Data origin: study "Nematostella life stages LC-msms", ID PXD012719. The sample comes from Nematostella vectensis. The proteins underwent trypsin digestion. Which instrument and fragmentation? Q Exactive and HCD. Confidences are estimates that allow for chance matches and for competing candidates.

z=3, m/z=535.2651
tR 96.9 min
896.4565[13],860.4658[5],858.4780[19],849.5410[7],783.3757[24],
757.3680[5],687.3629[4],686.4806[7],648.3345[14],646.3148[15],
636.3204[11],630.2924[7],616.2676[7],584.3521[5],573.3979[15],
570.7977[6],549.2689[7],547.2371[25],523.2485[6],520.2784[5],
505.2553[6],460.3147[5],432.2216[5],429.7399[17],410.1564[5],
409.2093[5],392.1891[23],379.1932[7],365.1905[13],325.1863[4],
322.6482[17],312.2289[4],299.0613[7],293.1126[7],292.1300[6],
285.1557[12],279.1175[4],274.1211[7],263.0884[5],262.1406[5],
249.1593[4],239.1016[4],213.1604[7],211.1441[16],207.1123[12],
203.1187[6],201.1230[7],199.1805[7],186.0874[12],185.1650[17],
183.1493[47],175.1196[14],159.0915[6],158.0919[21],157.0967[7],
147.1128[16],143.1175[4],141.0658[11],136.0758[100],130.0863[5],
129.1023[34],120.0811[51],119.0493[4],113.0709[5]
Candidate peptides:
1. NAFMMLIHVDQER - good
Modifications: none
Theoretical neutral mass: 1602.7647 Da
Share of listed intensity explained: 29%
Bonds covered: 9 of 12
From protein: Coatomer subunit beta (NEMVEDRAFT_v1g124098, A7SMS0)
Position in protein: 193-205
Taxon: Nematostella vectensis
Peak labels:
896.4565[13] y7,860.4658[5] unassigned,858.4780[19] unassigned,849.5410[7] unassigned,783.3757[24] y6,
757.3680[5] unassigned,687.3629[4] unassigned,686.4806[7] unassigned,648.3345[14] unassigned,646.3148[15] y5,
636.3204[11] y10²⁺,630.2924[7] unassigned,616.2676[7] unassigned,584.3521[5] unassigned,573.3979[15] unassigned,
570.7977[6] y9²⁺,549.2689[7] unassigned,547.2371[25] y4,523.2485[6] unassigned,520.2784[5] unassigned,
505.2553[6] unassigned,460.3147[5] unassigned,432.2216[5] y3,429.7399[17] unassigned,410.1564[5] FMM internal,
409.2093[5] unassigned,392.1891[23] y6²⁺,379.1932[7] unassigned,365.1905[13] unassigned,325.1863[4] unassigned,
322.6482[17] unassigned,312.2289[4] unassigned,299.0613[7] unassigned,293.1126[7] unassigned,292.1300[6] unassigned,
285.1557[12] unassigned,279.1175[4] unassigned,274.1211[7] unassigned,263.0884[5] unassigned,262.1406[5] unassigned,
249.1593[4] unassigned,239.1016[4] unassigned,213.1604[7] unassigned,211.1441[16] unassigned,207.1123[12] unassigned,
203.1187[6] unassigned,201.1230[7] unassigned,199.1805[7] unassigned,186.0874[12] b2,185.1650[17] unassigned,
183.1493[47] unassigned,175.1196[14] y1,159.0915[6] unassigned,158.0919[21] a2,157.0967[7] unassigned,
147.1128[16] unassigned,143.1175[4] unassigned,141.0658[11] unassigned,136.0758[100] unassigned,130.0863[5] unassigned,
129.1023[34] unassigned,120.0811[51] F immonium,119.0493[4] unassigned,113.0709[5] unassigned